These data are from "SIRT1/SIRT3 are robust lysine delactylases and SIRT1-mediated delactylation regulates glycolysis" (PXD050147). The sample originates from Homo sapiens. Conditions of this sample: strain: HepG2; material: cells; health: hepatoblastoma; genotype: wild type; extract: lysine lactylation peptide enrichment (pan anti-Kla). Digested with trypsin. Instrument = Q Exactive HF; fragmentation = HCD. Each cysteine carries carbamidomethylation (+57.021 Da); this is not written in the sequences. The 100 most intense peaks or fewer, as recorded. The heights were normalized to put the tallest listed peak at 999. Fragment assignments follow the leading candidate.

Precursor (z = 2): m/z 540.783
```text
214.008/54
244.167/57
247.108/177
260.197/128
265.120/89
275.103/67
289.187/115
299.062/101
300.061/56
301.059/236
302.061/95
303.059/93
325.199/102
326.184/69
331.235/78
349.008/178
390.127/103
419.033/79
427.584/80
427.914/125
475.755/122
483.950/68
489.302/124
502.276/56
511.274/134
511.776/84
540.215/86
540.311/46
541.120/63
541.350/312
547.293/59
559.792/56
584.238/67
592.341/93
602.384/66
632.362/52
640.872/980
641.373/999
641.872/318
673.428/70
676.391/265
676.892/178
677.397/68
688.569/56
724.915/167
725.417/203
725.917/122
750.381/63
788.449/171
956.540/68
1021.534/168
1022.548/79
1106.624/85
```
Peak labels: 289.187: y3+ +AAK; 489.302: y4+ +K(+72.02); 602.384: y5+ +L; 673.428: y6+ +A; 788.449: y7+ +D; 275.103: b2-H2O+; 390.127: b3-H2O+; 265.120: a2+
Candidates: {"EYDALK(+72.02)AAK": "tentative"}
Measured neutral mass: 1079.551 Da